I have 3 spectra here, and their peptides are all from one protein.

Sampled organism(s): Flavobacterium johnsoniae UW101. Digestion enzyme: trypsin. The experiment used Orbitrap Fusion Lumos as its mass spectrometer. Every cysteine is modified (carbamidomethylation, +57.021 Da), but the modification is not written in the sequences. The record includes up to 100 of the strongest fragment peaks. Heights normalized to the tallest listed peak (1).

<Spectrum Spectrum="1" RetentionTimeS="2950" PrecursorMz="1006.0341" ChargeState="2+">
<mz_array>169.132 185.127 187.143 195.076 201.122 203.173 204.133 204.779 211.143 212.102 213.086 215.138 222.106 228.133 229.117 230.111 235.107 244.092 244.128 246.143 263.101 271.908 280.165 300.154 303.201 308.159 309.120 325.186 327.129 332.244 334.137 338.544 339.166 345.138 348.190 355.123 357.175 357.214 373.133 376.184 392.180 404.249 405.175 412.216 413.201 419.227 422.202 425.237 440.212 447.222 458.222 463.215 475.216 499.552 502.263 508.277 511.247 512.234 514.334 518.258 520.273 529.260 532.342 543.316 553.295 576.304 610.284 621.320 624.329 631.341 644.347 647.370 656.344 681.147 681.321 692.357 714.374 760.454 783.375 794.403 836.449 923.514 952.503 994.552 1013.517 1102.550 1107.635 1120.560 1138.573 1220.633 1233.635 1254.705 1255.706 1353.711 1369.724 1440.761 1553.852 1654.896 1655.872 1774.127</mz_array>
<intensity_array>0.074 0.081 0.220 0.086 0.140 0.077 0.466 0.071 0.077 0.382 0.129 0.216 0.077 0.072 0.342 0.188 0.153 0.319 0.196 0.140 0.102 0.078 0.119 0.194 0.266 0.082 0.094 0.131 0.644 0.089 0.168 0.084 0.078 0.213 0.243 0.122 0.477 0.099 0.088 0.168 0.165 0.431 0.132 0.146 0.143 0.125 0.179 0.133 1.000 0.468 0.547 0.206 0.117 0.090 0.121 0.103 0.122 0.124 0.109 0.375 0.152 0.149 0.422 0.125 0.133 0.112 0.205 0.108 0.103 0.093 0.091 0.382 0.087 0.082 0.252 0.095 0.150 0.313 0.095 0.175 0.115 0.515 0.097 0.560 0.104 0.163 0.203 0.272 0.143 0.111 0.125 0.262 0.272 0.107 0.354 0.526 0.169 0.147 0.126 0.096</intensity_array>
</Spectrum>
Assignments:
440.21,b4-18
327.13,internal DQT-18
994.55,y9
458.22,b4
1440.76,y13
923.51,y8
357.18,b3
447.22,internal IADF
204.13,y2
404.25,y4
532.34,y5
212.10,internal QT-18
647.37,y6
1369.72,y12
229.12,b2
244.09,internal DQ
760.45,y7
1255.71,y11 13C
303.20,y3
1254.71,y11
348.19,internal LAY
187.14,internal TI-28
215.14,internal TI
345.14,internal DQT
463.22,internal AYLD
1107.64,y10
244.13,internal DK
300.15,internal IAD
230.11,internal QT
1553.85,y14
334.14,internal ADF
376.18,internal DFL
392.18,internal YLD
235.11,internal AY
520.27,internal YLDK
1654.90,y15
201.12,a2
553.30,b5-18
514.33,y5-18
624.33,b6-18
263.10,internal DF
357.21,internal LDK
185.13,internal IA
339.17,b3-18
Peptide: LDQTIADFLAYLDKTVGK
Est. probability: 99%
Other candidates: none in contention

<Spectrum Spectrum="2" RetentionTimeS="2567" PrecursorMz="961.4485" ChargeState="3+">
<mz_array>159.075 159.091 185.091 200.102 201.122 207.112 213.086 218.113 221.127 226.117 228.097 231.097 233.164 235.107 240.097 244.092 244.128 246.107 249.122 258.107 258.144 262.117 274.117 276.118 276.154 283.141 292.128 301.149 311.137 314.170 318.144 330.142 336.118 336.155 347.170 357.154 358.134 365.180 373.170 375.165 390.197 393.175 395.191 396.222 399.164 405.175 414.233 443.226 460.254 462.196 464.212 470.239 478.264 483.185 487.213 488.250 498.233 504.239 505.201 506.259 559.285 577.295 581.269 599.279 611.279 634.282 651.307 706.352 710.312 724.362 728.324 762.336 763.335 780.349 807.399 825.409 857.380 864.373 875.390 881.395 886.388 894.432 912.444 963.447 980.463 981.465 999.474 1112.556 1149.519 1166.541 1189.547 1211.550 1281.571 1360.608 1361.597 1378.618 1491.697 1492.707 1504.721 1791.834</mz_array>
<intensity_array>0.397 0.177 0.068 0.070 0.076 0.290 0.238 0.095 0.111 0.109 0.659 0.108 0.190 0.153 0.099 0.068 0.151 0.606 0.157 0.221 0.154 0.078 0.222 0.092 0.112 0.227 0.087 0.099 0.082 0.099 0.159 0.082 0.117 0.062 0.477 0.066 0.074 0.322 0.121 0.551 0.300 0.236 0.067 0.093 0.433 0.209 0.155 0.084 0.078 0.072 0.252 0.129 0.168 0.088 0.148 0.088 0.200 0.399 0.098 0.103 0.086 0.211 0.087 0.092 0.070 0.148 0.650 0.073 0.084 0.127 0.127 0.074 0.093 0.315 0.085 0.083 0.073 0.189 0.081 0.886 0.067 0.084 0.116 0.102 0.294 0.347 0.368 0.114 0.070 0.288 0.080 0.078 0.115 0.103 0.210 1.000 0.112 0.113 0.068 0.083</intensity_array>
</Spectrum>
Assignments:
1378.62,y11
881.40,y7
228.10,b3-18
651.31,y5
246.11,b3
375.17,b4-18
399.16,internal PDW
504.24,y4
159.08,b2
981.47,y8 13C
365.18,a4
780.35,y6
390.20,y3
980.46,y8
207.11,internal SF-28
1166.54,y9
464.21,internal YGDK
213.09,internal PD
393.18,b4
283.14,internal FY-28
274.12,internal GSF-18
258.11,internal SST-18
1361.60,y11-17
498.23,internal PDWV
864.37,y7-17
159.09,W immonium
478.26,a5
318.14,internal STF-18
249.12,internal TF
414.23,internal GDKL
258.14,y2-18
235.11,internal SF
244.13,internal DK
487.21,y4-17
634.28,y5-17
728.32,internal PDWVTE
373.17,y3-17
336.12,internal YGD
1281.57,y10
1492.71,y12 13C
276.15,y2
1491.70,y12
221.13,internal TF-28
231.10,internal TE
1360.61,y11-18
506.26,b5
301.15,internal GDK
505.20,internal EFNN
218.11,a3
276.12,internal SST
599.28,internal PDWVT
483.19,internal FYGD
488.25,b5-18
292.13,internal GSF
1791.83,y15
311.14,internal FY
262.12,internal FN
201.12,internal IS
762.34,y6-18
358.13,internal NNE
1149.52,y9-17
1504.72,b14
244.09,internal NE
185.09,internal PD-28
336.16,internal STF
Peptide: TGSFISSTFYGDKLPDWVTEFNNEK
Est. probability: 99%
Other candidates: none in contention

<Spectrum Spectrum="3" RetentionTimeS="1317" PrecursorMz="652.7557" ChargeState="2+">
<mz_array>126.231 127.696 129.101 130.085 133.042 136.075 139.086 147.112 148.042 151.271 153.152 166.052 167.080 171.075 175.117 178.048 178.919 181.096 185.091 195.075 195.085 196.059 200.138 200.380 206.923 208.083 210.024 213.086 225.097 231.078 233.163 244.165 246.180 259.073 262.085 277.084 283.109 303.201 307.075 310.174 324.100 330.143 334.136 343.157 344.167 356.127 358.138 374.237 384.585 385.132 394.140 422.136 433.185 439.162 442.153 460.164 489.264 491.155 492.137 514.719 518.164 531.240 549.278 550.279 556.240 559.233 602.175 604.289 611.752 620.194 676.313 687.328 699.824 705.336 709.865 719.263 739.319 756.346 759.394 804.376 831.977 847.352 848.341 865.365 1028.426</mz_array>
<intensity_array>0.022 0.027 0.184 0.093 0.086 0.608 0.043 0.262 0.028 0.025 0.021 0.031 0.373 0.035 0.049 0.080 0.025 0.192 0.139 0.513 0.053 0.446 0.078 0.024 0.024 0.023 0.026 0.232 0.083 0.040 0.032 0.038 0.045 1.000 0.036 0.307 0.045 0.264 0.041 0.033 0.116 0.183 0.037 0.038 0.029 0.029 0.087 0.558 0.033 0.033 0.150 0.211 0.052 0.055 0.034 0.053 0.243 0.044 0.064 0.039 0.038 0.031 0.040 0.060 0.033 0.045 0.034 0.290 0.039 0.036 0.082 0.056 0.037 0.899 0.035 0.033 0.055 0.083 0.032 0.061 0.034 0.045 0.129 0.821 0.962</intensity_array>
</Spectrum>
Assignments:
259.07,b2-18
1028.43,y9
705.34,y7
865.37,y8
136.08,Y immonium
374.24,y4
277.08,b2
604.29,y6
303.20,y3
147.11,y1
489.26,y5
213.09,b2-64
422.14,b3-18
129.10,y1-18
848.34,y8-17
324.10,internal YC
130.09,y1-17
133.04,C(cam) immonium
492.14,internal CTDD
687.33,y7-18
433.19,y8(2+)
246.18,y2
847.35,y8-18
514.72,y9(2+)
343.16,internal DAGV
262.09,internal CT
344.17,y7-18(2+)
Peptide: EM(+15.99)YCTDDAGVK
Est. probability: 99%
Other candidates: none in contention

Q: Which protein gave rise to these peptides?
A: Type I phosphodiesterase/nucleotide pyrophosphatase (Fjoh_0023, A5FP14).

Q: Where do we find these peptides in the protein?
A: EMYCTDDAGVK (103-113), TGSFISSTFYGDKLPDWVTEFNNEK (176-200), LDQTIADFLAYLDKTVGK (317-334).

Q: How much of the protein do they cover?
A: 54/539 residues (10%).